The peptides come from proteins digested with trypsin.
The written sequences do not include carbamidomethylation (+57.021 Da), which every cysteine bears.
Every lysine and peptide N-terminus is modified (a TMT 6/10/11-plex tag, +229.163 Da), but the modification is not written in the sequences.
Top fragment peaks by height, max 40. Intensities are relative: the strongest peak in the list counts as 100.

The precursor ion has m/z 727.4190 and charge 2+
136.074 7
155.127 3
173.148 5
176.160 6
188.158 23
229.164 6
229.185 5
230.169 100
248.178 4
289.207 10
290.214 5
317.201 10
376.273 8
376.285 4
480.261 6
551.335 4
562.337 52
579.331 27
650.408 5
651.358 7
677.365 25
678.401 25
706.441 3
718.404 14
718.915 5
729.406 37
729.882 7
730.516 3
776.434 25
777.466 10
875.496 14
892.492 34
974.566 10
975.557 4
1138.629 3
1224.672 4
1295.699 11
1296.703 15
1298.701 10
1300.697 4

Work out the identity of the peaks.
136.074 Y immonium
230.169 intact tag
289.207 a1
317.201 b1
376.273 y1
480.261 b2
551.335 a3
562.337 y3
579.331 b3
650.408 a4
677.365 y4
678.401 b4
718.404 precursor-H2O²⁺
776.434 y5
777.466 b5
875.496 y6
892.492 b6
974.566 y7

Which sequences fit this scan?
SYVVVN(deam)GEK
Probability correct: 99%

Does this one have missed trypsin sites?
None.

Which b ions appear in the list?
b1, b2, b3, b4, b5 and b6.

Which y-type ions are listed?
y1, y3, y4, y5, y6 and y7.

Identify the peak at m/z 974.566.
m/z: 974.566 | Ion: y7 | Description: the last 7 residues (VVVNGEK), charge 1+